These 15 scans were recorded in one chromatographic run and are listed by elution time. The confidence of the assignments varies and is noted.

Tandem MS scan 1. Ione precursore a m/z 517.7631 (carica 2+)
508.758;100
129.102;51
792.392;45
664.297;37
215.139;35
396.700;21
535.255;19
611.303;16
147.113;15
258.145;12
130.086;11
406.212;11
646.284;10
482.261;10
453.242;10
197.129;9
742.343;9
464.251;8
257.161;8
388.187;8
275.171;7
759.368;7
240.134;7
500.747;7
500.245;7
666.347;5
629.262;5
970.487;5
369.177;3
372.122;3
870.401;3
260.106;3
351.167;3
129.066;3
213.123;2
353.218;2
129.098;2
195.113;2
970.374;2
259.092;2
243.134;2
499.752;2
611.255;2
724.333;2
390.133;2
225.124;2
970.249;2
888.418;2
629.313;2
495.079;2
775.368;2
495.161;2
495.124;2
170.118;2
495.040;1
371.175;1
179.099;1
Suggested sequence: EIKEEMQK (prob. 99%)
Molecular formula: C43H75N11O16S
Precursor mass error: +0.2 ppm
From protein: Elongation factor 1-alpha (SS50377_16931, V6LHU9)
Position in protein: 169-176
Species: Spironucleus salmonicida
Observed mass: 1033.512 Da
Explained peaks: y1 at 147.113, y2 at 275.171, y3 at 406.212, y4 at 535.255, y5 at 664.297, y6 at 792.392, y6²⁺ at 396.700, y7²⁺ at 453.242, b2 at 243.134, b5 at 629.313, b7 at 888.418, y1-H2O at 129.102, y1-NH3 at 130.086, y2-H2O at 257.161, y2-NH3 at 258.145, y5-H2O at 646.284, y6-NH3 at 775.368, y6-NH3²⁺ at 388.187, b2-H2O at 225.124, b3-H2O at 353.218, b4-H2O at 482.261, b5-H2O at 611.303, b6-H2O at 742.343, b7-H2O at 870.401, a2 at 215.139, precursor-H2O²⁺ at 508.758, internal-EE at 259.092, internal-MQ at 260.106, internal-EEM-H2O at 372.122, internal-EEM at 390.133

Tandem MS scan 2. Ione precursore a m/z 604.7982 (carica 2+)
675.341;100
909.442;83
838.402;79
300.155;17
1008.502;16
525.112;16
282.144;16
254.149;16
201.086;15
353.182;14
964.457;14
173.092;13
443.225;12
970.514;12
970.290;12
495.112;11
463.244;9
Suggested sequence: EAVAYSQQQGK (prob. 90%)
Molecular formula: C51H81N15O19
Precursor mass error: -1.2 ppm
From protein: PPPDE peptidase domain-containing protein (SS50377_14950, V6LK54)
Position in protein: 332-342
Species: Spironucleus salmonicida
Observed mass: 1207.582 Da
Explained peaks: y6 at 675.341, y7 at 838.402, y8 at 909.442, y9 at 1008.502, b2 at 201.086, b3 at 300.155, y4-NH3 at 443.225, b3-H2O at 282.144, b4-H2O at 353.182, a2 at 173.092

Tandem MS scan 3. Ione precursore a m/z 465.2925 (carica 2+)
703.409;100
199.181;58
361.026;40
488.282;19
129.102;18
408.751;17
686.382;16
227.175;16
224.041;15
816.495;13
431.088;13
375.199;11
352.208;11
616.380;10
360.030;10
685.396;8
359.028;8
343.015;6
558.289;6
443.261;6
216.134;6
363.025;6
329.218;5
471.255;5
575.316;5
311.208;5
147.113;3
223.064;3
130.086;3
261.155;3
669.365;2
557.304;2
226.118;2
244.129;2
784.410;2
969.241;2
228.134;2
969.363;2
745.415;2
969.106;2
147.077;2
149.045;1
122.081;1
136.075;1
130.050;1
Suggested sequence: LISKLNNK (prob. 99%)
Molecular formula: C41H76N12O12
Precursor mass error: -0.1 ppm
From protein: Uncharacterized protein (SS50377_10285, V6LXT2)
Position in protein: 367-374
Species: Spironucleus salmonicida
Observed mass: 928.570 Da
Explained peaks: y1 at 147.113, y2 at 261.155, y3 at 375.199, y4 at 488.282, y5 at 616.380, y6 at 703.409, y6²⁺ at 352.208, y7 at 816.495, y7²⁺ at 408.751, b2 at 227.175, y1-H2O at 129.102, y1-NH3 at 130.086, y2-NH3 at 244.129, y4-NH3 at 471.255, y6-H2O at 685.396, y6-NH3 at 686.382, a2 at 199.181, internal-SK at 216.134, internal-LN at 228.134, internal-ISK-H2O at 311.208, internal-ISK at 329.218, internal-SKLN at 443.261

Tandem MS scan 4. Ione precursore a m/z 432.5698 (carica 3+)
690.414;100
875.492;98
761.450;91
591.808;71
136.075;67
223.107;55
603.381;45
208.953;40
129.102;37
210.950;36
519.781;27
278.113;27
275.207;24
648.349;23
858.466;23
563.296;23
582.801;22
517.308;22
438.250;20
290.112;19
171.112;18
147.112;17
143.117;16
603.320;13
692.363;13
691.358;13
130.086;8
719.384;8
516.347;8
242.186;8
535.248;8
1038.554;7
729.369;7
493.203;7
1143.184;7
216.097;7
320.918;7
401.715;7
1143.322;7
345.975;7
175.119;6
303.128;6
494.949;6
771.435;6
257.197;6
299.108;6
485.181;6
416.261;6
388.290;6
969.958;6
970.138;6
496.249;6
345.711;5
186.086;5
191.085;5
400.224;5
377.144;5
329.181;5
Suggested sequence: LGSYNASSQLKK (prob. 99%)
Molecular formula: C56H94N16O19
Precursor mass error: -0.4 ppm
Observed mass: 1294.688 Da
Explained peaks: y1 at 147.112, y2 at 275.207, y3 at 388.290, y4 at 516.347, y5 at 603.381, y6 at 690.414, y6²⁺ at 345.711, y7 at 761.450, y8 at 875.492, y8²⁺ at 438.250, y9 at 1038.554, y9²⁺ at 519.781, y10²⁺ at 563.296, y11²⁺ at 591.808, b2 at 171.112, b5 at 535.248, y1-H2O at 129.102, y1-NH3 at 130.086, y2-H2O at 257.197, y8-NH3 at 858.466, y11-H2O²⁺ at 582.801, a2 at 143.117, precursor²⁺ at 648.349, internal-NA at 186.086, internal-SQ at 216.097, internal-LK at 242.186, internal-YN at 278.113, internal-SSQ at 303.128, internal-SQL at 329.181, Y immonium at 136.075

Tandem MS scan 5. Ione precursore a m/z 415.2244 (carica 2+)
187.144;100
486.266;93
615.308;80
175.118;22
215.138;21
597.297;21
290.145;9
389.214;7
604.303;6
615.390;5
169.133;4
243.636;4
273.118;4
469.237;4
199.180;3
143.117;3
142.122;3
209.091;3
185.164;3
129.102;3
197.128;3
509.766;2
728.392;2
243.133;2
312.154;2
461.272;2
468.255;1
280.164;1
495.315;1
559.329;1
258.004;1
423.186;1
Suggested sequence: TIEPVDR (prob. 99%)
Molecular formula: C35H60N10O13
Precursor mass error: +0.1 ppm
Observed mass: 828.434 Da
Explained peaks: y1 at 175.118, y2 at 290.145, y3 at 389.214, y4 at 486.266, y4²⁺ at 243.636, y5 at 615.308, y6 at 728.392, b2 at 215.138, y2-NH3 at 273.118, y4-H2O at 468.255, y4-NH3 at 469.237, y5-H2O at 597.297, b2-H2O at 197.128, a2 at 187.144, internal-IE at 243.133, internal-PVD at 312.154

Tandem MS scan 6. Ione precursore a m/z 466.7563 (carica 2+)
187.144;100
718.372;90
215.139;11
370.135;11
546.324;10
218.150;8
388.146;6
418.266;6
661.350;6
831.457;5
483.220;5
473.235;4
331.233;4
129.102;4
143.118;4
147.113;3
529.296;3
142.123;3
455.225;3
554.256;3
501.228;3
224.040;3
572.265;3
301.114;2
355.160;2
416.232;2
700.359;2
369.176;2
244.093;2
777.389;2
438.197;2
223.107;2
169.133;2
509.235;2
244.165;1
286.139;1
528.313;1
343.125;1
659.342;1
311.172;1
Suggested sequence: TLGDQSIAK (prob. 99%)
Molecular formula: C39H69N11O15
Precursor mass error: +0.6 ppm
From protein: non-specific serine/threonine protein kinase (SS50377_11041, V6LVY6)
Position in protein: 167-175
Species: Spironucleus salmonicida
Observed mass: 931.498 Da
Explained peaks: y1 at 147.113, y2 at 218.150, y3 at 331.233, y4 at 418.266, y5 at 546.324, y6 at 661.350, y7 at 718.372, y8 at 831.457, y8²⁺ at 416.232, b2 at 215.139, y1-H2O at 129.102, y5-H2O at 528.313, y5-NH3 at 529.296, y7-H2O at 700.359, b4-H2O at 369.176, a2 at 187.144, a3 at 244.165, internal-DQ at 244.093, internal-LGD at 286.139, internal-GDQ at 301.114, internal-GDQS at 388.146

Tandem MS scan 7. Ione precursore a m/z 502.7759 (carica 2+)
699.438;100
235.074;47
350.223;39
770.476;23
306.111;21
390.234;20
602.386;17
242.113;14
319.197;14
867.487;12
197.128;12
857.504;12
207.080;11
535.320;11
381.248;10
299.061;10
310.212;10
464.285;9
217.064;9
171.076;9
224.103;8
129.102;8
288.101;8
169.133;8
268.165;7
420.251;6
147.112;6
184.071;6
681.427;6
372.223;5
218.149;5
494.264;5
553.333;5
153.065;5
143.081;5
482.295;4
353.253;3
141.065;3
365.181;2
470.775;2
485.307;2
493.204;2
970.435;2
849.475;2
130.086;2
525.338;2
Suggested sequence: M[+15.9949]SAPVIATAK (prob. 99%)
Molecular formula: C43H77N11O14S
Precursor mass error: +0.0 ppm
From protein: Ribosomal protein L13 (SS50377_18978, V6LAZ2)
Position in protein: 151-160
Species: Spironucleus salmonicida
Observed mass: 1003.537 Da
Explained peaks: y1 at 147.112, y2 at 218.149, y3 at 319.197, y4 at 390.234, y6 at 602.386, y7 at 699.438, y7²⁺ at 350.223, y8 at 770.476, y9 at 857.504, b2 at 235.074, b3 at 306.111, y1-H2O at 129.102, y1-NH3 at 130.086, y4-H2O at 372.223, y5-H2O at 485.307, y7-H2O at 681.427, y9-H2O²⁺ at 420.251, b2-CH4SO at 171.076, b2-H2O at 217.064, b3-CH4SO at 242.113, b3-H2O at 288.101, a2 at 207.080, precursor-CH4SO²⁺ at 470.775, precursor-NH3²⁺ at 494.264, internal-PV-CO at 169.133, internal-PV at 197.128, internal-APV at 268.165, internal-PVI at 310.212, internal-APVI at 381.248, internal-PVIAT at 482.295, internal-PVIATA at 553.333

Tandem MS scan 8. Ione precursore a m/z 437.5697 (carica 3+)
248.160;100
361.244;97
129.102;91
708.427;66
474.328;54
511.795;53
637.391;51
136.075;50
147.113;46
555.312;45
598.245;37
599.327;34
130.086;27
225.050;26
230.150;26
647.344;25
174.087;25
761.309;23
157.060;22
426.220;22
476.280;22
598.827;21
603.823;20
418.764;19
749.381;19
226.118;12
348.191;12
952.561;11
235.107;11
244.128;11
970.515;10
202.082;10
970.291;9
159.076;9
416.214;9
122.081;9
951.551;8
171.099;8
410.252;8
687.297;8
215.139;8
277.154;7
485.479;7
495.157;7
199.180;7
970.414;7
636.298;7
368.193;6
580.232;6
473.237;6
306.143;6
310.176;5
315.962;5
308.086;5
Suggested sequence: NSSADKAYIITK (prob. 99%)
Molecular formula: C57H95N15O20
Precursor mass error: -0.4 ppm
From protein: Transcription factor, CAP family protein (SS50377_18553, V6LNE8)
Position in protein: 138-149
Species: Spironucleus salmonicida
Observed mass: 1309.687 Da
Explained peaks: y1 at 147.113, y2 at 248.160, y3 at 361.244, y4 at 474.328, y5 at 637.391, y6 at 708.427, y7²⁺ at 418.764, y8 at 951.551, y8²⁺ at 476.280, y9²⁺ at 511.795, y10²⁺ at 555.312, y11²⁺ at 598.827, b2 at 202.082, y1-H2O at 129.102, y1-NH3 at 130.086, y2-H2O at 230.150, y7-NH3²⁺ at 410.252, a2 at 174.087, internal-SA at 159.076, internal-IT at 215.139, internal-AY at 235.107, internal-DK at 244.128, internal-YI at 277.154, internal-AYI at 348.191, Y immonium at 136.075

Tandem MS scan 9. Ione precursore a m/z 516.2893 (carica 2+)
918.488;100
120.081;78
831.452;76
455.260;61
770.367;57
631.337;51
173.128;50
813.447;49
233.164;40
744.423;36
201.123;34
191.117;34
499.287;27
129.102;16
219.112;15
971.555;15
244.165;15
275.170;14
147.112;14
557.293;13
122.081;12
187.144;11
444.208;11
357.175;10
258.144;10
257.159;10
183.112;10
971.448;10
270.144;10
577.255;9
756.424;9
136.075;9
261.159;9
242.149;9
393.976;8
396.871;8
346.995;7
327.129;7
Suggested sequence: ISSLDQIQK (prob. 99%)
Molecular formula: C44H78N12O16
Precursor mass error: -1.8 ppm
From protein: Uncharacterized protein (SS50377_14815, V6LWR4)
Position in protein: 208-216
Species: Spironucleus salmonicida
Observed mass: 1030.564 Da
Explained peaks: y1 at 147.112, y2 at 275.170, y5 at 631.337, y6 at 744.423, y7 at 831.452, y8 at 918.488, b2 at 201.123, y1-H2O at 129.102, y2-H2O at 257.159, y2-NH3 at 258.144, y4-NH3 at 499.287, y7-H2O at 813.447, b2-H2O at 183.112, b3-H2O at 270.144, a2 at 173.128, internal-QI at 242.149, internal-LDQ at 357.175, internal-SLDQ at 444.208

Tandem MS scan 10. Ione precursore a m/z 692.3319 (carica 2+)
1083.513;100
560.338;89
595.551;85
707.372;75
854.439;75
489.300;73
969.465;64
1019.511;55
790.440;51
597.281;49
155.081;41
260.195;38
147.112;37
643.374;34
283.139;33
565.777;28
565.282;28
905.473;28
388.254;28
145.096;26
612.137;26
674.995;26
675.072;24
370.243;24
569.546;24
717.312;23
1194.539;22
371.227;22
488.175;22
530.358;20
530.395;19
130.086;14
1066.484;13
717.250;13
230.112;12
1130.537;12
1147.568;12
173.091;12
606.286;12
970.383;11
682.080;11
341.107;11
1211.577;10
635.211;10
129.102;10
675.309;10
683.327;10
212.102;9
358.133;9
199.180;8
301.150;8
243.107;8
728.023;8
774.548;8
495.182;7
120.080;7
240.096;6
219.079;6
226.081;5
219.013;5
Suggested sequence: ATQNDFM[+15.9949]ATQLK (prob. 99%)
Molecular formula: C58H94N16O21S
Precursor mass error: -0.6 ppm
From protein: Ribosomal protein L3 (SS50377_14282, V6LM36)
Position in protein: 137-148
Species: Spironucleus salmonicida
Observed mass: 1382.649 Da
Explained peaks: y1 at 147.112, y2 at 260.195, y3 at 388.254, y4 at 489.300, y5 at 560.338, y6 at 707.372, y7 at 854.439, y8 at 969.465, y9 at 1083.513, y10 at 1211.577, y10²⁺ at 606.286, b2 at 173.091, b3 at 301.150, y1-H2O at 129.102, y1-NH3 at 130.086, y3-H2O at 370.243, y3-NH3 at 371.227, y6-CH4SO at 643.374, y7-CH4SO at 790.440, y8-CH4SO at 905.473, y9-CH4SO at 1019.511, y9-NH3 at 1066.484, y10-CH4SO at 1147.568, y10-NH3 at 1194.539, y10-H2O²⁺ at 597.281, b2-H2O at 155.081, b3-H2O at 283.139, a2 at 145.096, precursor-H2O²⁺ at 683.327, internal-TQ-H2O at 212.102, internal-M[+15.9949]A at 219.079, internal-TQ at 230.112, internal-QN at 243.107, internal-QND at 358.133, F immonium at 120.080

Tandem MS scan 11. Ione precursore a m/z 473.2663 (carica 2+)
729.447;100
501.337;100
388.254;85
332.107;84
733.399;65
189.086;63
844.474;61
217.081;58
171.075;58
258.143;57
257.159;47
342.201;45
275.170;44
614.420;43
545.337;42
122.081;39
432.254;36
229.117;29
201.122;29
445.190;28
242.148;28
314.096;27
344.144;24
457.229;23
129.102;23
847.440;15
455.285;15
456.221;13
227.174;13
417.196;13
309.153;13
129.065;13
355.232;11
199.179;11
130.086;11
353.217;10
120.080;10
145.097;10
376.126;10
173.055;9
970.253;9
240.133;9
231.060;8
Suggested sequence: TDDIILQK (prob. 99%)
Molecular formula: C41H72N10O15
Precursor mass error: +0.2 ppm
From protein: Methyltransferase domain-containing protein (SS50377_12219, V6LT42)
Position in protein: 153-160
Species: Spironucleus salmonicida
Observed mass: 944.518 Da
Explained peaks: y2 at 275.170, y3 at 388.254, y4 at 501.337, y5 at 614.420, y6 at 729.447, y7 at 844.474, b2 at 217.081, b3 at 332.107, b4 at 445.190, y1-H2O at 129.102, y1-NH3 at 130.086, y2-H2O at 257.159, y2-NH3 at 258.143, b3-H2O at 314.096, a2 at 189.086, a4 at 417.196, internal-II-CO at 199.179, internal-DI-CO at 201.122, internal-II at 227.174, internal-DI at 229.117, internal-DD at 231.060, internal-LQ at 242.148, internal-DII at 342.201, internal-DDI at 344.144, internal-ILQ at 355.232, internal-DIIL at 455.285, internal-DDII at 457.229
Probably co-isolated: VNGMLAVSR, charge 2, m/z 473.76; its peaks: y4 at 432.254, y5 at 545.337, y7 at 733.399, y8 at 847.440

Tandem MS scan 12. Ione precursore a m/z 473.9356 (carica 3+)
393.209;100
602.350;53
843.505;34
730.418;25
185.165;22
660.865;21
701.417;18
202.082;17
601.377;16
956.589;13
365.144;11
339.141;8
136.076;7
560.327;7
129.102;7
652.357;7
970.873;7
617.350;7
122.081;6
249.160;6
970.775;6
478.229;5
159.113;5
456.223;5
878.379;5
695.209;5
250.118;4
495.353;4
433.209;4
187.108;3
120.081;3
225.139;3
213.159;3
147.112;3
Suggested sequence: VSNYIIEKQLGR (prob. 99%)
Molecular formula: C63H106N18O19
Precursor mass error: -2.2 ppm
From protein: non-specific serine/threonine protein kinase (SS50377_12673, V6LR92)
Position in protein: 12-23
Species: Spironucleus salmonicida
Observed mass: 1418.785 Da
Explained peaks: y5 at 601.377, y6 at 730.418, y7 at 843.505, y8 at 956.589, y9²⁺ at 560.327, y10²⁺ at 617.350, y11²⁺ at 660.865, b2 at 187.108, y11-NH3²⁺ at 652.357, a2 at 159.113, internal-SNY at 365.144, internal-SNYI at 478.229, Y immonium at 136.076

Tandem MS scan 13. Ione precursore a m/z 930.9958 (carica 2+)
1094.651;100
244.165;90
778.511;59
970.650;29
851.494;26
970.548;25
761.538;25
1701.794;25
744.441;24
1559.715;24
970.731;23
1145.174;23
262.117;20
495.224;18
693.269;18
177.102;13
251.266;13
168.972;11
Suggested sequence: GFGFQTEPVQKPTTVPK (prob. 60%)
Observed mass: 1859.977 Da
Explained peaks: y2 at 244.165, y10 at 1094.651, b3 at 262.117, a2 at 177.102

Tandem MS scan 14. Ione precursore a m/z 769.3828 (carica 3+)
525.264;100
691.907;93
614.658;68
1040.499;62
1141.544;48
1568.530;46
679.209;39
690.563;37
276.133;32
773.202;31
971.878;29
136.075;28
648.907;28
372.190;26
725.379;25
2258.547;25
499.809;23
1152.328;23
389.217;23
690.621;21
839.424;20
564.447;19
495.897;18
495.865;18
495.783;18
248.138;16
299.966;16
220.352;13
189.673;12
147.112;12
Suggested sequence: QFIYTPTSNLTNSNTVSYQK (prob. 90%)
Molecular formula: C102H156N26O35
Precursor mass error: +1.7 ppm
From protein: Uncharacterized protein (SS50377_14156, V6LYH7)
Position in protein: 129-148
Species: Spironucleus salmonicida
Observed mass: 2305.127 Da
Explained peaks: y1 at 147.112, y4 at 525.264, y6 at 725.379, y7 at 839.424, y9 at 1040.499, y10 at 1141.544, b2 at 276.133, b3 at 389.217, b3-NH3 at 372.190, a2 at 248.138, Y immonium at 136.075

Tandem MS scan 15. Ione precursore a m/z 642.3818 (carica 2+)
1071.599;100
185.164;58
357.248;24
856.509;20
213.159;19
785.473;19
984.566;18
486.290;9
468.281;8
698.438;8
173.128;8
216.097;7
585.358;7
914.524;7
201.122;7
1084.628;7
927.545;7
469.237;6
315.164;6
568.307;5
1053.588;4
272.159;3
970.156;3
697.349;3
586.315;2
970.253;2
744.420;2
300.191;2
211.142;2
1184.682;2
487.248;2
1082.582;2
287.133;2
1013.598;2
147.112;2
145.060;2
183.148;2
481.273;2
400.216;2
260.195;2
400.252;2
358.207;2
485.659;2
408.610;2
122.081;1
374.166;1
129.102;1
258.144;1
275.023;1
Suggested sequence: VISGAASLVEPIK (prob. 99%)
Molecular formula: C58H102N14O18
Precursor mass error: -0.5 ppm
Observed mass: 1282.749 Da
Explained peaks: y1 at 147.112, y2 at 260.195, y3 at 357.248, y4 at 486.290, y5 at 585.358, y6 at 698.438, y7 at 785.473, y8 at 856.509, y9 at 927.545, y10 at 984.566, y11 at 1071.599, y12 at 1184.682, b2 at 213.159, b3 at 300.191, b7 at 586.315, y1-H2O at 129.102, y4-H2O at 468.281, y11-H2O at 1053.588, b6-H2O at 481.273, b7-H2O at 568.307, a2 at 185.164, internal-SG at 145.060, internal-PI-CO at 183.148, internal-PI at 211.142, internal-SGA at 216.097, internal-ISG at 258.144, internal-SGAA at 287.133
Probably co-isolated: TVAVGIIQEVQK, charge 2, m/z 642.88; its peaks: b2 at 201.122, b3 at 272.159, y6 at 744.420, y8 at 914.524, y9 at 1013.598, y10 at 1084.628

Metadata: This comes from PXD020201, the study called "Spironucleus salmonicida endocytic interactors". The sample under study is from Spironucleus salmonicida. The study looks at the endocytic system of Giardia lamblia and related metamonads, including clathrin heavy chain (CHC) and light chain across lineages. For Spironucleus salmonicida, HA-tagged CHC interactors were identified by native (non-cross-linked) co-immunoprecipitation, with co-IPs from non-transgenic wild-type parasites as controls. The sample: extract: native anti-HA co-immunoprecipitation eluate. Digestion enzyme: trypsin. Which instrument? Orbitrap Fusion Lumos.